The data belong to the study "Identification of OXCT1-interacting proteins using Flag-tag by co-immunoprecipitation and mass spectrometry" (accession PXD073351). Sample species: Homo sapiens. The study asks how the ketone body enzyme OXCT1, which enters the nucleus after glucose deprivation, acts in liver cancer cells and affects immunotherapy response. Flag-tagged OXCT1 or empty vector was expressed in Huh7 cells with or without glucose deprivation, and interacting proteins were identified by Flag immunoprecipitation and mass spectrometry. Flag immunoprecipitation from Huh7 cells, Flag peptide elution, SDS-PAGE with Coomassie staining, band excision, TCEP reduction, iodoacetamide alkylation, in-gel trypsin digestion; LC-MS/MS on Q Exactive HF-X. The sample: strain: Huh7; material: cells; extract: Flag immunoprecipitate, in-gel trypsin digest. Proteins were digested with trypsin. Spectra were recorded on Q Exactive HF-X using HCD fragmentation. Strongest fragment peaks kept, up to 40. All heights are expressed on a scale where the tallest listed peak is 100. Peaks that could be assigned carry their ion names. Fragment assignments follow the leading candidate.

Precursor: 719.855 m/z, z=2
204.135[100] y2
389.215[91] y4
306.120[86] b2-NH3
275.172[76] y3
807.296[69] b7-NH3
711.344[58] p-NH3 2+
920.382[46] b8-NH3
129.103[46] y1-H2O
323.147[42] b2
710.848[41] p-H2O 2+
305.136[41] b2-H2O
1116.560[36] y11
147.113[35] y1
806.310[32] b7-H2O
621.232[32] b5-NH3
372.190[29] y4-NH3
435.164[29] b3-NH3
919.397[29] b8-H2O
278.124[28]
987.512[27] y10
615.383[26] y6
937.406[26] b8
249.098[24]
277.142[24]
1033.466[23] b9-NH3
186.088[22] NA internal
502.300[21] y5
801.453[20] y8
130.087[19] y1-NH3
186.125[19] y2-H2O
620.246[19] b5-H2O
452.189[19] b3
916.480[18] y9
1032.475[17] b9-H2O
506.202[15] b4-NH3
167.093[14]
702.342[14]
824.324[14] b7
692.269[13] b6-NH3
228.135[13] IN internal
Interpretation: QH[Carbamidomethyl]EADADLINAGK (confidence 0.80)
Neutral mass: 1437.695 Da